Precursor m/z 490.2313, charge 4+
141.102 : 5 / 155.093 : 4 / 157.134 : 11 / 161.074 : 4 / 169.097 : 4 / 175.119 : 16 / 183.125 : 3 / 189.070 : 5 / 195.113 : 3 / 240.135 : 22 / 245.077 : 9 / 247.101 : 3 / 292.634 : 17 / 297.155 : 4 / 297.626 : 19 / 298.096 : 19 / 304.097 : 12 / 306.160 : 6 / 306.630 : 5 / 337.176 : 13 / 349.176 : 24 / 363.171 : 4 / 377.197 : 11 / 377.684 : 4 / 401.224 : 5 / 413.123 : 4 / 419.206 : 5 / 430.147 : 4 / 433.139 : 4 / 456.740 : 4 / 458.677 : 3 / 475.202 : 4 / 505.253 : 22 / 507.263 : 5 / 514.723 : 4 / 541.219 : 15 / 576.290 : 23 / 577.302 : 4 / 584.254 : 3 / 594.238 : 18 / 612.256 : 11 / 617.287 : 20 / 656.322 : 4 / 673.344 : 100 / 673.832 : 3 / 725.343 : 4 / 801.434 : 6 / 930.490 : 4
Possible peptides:
  HC[+57.0215]DKAIGMDEKPAQAMR (99%)
Modified residues: carbamidomethylation on C2; Theoretical neutral mass: 1956.8968 Da; Precursor error: -0.4 ppm; Explained intensity: 81%; From protein: Phosphate acyltransferase (plsX, Q9A8I5); Neutral mass: 1956.896 Da; Residues the ladder does not order: H1-C2, G7-M8
Assignments:
int(PA-CO)	141.10
int(GM-CO)	161.07
int(PA)	169.10
y1	175.12
int(GM)	189.07
int(DE)	245.08
int(PAQ)	297.16
b5-H2O++	297.63
b2	298.10
int(GMD)	304.10
y2	306.16
b5++	306.63
y6++	337.18
y9+++	349.18
b6++	363.17
y3	377.20
y7++	401.22
b3	413.12
int(GMDE)	433.14
y8-H2O++	456.74
y4	505.25
b9++	514.72
b4	541.22
y5	576.29
b5-H2O	594.24
b5	612.26
y11++	617.29
y6-NH3	656.32
y6	673.34
y12++	673.83
b6	725.34
y7	801.43
y8	930.49

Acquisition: Origin (species): Caulobacter vibrioides. The study maps protein interaction partners of the cell-division regulator DipM and its autolysin targets in Caulobacter crescentus by crosslinking co-immunoprecipitation and mass spectrometry. These runs belong to the SdpA-FLAG bait experiment, in which the FLAG-tagged lytic transglycosylase SdpA is compared with an untagged SdpA control strain. Sample details: strain: NA1000 derivative; material: cells; extract: anti-FLAG co-immunoprecipitation after formaldehyde crosslinking. Proteins were proteolysed with trypsin. Precursors were fragmented using HCD; instrument: Q Exactive Plus.